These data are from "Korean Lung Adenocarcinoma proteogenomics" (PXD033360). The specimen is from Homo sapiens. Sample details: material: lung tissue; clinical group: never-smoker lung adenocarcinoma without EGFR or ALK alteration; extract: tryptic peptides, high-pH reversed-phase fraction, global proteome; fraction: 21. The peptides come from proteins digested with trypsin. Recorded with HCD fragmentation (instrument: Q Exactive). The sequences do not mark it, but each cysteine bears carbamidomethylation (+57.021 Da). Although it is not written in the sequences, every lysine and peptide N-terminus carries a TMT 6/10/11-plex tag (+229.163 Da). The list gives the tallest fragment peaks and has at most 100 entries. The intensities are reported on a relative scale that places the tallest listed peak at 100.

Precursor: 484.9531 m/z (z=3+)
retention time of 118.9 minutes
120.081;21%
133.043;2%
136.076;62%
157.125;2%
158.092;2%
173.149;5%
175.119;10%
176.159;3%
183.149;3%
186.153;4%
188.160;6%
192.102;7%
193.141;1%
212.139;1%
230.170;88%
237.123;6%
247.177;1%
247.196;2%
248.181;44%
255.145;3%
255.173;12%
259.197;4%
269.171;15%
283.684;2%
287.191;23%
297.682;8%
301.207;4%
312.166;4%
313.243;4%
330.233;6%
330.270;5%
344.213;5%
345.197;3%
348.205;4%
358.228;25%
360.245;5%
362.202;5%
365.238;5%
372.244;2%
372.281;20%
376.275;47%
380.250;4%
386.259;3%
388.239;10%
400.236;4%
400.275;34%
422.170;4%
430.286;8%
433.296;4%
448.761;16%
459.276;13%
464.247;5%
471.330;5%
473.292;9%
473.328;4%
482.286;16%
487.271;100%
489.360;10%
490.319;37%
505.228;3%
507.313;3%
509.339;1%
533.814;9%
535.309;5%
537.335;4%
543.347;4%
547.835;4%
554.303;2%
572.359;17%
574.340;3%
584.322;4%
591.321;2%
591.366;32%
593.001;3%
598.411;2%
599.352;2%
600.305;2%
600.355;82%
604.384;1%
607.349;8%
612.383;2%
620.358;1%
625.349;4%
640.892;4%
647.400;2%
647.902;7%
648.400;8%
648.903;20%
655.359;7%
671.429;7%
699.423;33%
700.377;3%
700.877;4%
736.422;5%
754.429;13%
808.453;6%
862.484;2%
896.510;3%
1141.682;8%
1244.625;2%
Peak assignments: 376.275 y1+ +K | 490.319 y2+ +N | 591.366 y3+ +T | 754.429 y4+ +Y | 358.228 b1+ +Q | 487.271 b2+ +E | 600.355 b3+ +L | 699.423 b4+ +V | 862.484 b5+ +Y | 473.292 y2-NH3+ | 574.340 y3-NH3+ | 736.422 y4-H2O+ | 330.233 a1+ | 459.276 a2+ | 572.359 a3+ | 671.429 a4+ | 136.076 immonium Y | 230.170 cleaved tag
Candidates, best first:
1. QELVYTNK - 0.99
Chemical formula: C60[13C]8H111N13[15N]2O19
Monoisotopic mass: 1451.8390 Da
Precursor mass error: -1.0 ppm
Bond coverage: 7 of 7
Source protein: Optineurin (OPTN, Q96CV9)
Taxon: Homo sapiens
Precursor neutral mass: 1451.837 Da